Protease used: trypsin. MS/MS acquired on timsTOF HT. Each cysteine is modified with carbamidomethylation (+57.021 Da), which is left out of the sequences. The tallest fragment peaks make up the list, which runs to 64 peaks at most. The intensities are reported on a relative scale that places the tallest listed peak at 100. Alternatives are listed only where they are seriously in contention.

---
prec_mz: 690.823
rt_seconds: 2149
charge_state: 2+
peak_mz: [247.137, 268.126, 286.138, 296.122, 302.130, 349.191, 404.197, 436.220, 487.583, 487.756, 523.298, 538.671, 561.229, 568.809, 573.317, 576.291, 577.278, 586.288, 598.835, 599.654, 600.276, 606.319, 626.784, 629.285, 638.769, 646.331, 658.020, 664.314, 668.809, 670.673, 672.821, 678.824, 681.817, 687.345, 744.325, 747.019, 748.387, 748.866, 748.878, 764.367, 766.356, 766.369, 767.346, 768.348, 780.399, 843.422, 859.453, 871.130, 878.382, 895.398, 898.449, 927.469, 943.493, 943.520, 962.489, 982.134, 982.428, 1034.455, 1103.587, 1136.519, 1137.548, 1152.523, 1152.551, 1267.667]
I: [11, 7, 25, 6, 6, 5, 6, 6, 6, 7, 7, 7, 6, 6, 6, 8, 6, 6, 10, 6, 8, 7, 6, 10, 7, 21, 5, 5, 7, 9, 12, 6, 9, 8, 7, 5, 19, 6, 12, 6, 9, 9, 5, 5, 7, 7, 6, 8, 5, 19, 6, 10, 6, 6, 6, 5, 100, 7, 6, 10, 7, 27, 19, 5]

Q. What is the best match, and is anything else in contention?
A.
1. EVGISECFGPGTK (prob. 0.99)

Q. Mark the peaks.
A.
b3-H2O: 268.126
b3: 286.138
y6: 606.319
precursor-H2O(2+): 681.817
y7: 766.356
y8-NH3: 878.382
y8: 895.398
y9: 982.428
y11: 1152.523

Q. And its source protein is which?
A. Fused isobutyryl-CoA mutase (NEF87_005035, A0ABY6HZ21), residues 105 to 117.

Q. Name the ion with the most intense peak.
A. The peak at m/z 982.428 belongs to y9, i.e. the last 9 residues (SECFGPGTK), charge 1+.

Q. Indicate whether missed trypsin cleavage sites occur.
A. No missed cleavages.